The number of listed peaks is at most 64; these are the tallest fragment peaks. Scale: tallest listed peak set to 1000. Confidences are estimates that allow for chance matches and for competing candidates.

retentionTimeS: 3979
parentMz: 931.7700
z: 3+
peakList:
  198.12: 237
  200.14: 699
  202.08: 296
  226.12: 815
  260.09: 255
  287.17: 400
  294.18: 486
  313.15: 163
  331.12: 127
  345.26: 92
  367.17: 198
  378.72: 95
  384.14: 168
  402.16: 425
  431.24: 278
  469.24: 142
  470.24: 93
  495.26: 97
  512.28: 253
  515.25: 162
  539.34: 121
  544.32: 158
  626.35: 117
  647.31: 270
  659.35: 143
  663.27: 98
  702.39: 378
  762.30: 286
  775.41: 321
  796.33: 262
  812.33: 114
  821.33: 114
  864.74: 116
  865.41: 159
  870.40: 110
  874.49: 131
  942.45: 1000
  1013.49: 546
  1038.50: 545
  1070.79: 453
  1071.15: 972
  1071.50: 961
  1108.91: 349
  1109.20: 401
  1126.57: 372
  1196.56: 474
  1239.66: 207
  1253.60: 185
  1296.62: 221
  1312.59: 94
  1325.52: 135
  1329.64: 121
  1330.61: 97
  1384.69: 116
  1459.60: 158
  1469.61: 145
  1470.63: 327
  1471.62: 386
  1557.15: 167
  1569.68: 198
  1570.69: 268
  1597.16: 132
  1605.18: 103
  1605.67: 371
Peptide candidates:
1. SNSLDEEIGRVEQECETVKQENTR (90%)
Calculated mass: 2792.2883 Da | Matched intensity: 15% | Protein match: Kinetochore protein NDC80 homolog (Ndc80, Q9D0F1) | Protein positions: 328-351 | Observed mass: 2792.288 Da | Order not fixed by the main ion series: S1-N2, S3-L4, D5-E12, Q13-T17, Q20-R24
Ions assigned: 202.08 = b(2); 647.31 = y(5); 775.41 = y(6); 864.74 = y(22)^3+; 870.40 = b(8)-H2O; 874.49 = y(7); 1196.56 = y(20)^2+; 1296.62 = y(22)^2+; 1312.59 = b(12)-NH3; 1329.64 = b(12); 1569.68 = b(14)-NH3; 1570.69 = b(14)-NH3 iso1

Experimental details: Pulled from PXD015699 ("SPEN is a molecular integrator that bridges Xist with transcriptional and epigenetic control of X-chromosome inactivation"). Sample origin: Mus musculus. Experimental condition: material: nuclear extract; extract: GFP-trap immunoprecipitate. Enzymatic digestion was performed using trypsin. Instrument: Q Exactive HF-X; fragmentation: HCD.